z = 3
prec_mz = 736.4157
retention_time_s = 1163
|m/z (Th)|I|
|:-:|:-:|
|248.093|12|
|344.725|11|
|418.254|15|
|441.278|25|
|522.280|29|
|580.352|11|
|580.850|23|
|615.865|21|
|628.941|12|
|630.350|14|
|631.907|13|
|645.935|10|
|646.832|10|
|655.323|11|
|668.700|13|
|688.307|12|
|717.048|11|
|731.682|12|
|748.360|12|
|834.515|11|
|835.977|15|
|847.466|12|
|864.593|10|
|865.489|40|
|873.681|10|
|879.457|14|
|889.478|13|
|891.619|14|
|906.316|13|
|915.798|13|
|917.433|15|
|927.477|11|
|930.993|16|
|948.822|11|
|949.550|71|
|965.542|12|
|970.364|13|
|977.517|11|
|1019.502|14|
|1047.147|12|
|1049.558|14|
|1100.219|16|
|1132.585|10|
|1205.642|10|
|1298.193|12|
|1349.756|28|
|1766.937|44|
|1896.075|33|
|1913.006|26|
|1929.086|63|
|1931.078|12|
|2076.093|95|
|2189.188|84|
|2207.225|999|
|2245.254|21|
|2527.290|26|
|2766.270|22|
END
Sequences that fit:
- SPKKPPAKDPLADLNIKDFL (prob. 90%)
Bond coverage: 8 of 19
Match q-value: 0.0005
Protein's organism: Rattus norvegicus
Stretches of unproven order: S1-K4, P5-K8, P10-L11, D13-I16, K17-D18
Peak identities: 441.278 = b4, 522.280 = y4, 580.352 = b11^2, 615.865 = b12^2, 834.515 = b8, 949.550 = b9, 977.517 = y8, 1766.937 = y16, 1929.086 = b18, 2076.093 = b19, 2207.225 = precursor

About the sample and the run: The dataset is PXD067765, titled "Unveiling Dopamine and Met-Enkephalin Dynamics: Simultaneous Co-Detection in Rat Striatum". Species: Rattus norvegicus. Recorded for this sample: material: striatal slice releasate; extract: C18 microbead capture. Digestion enzyme: none used. MS used: timsTOF Pro 2.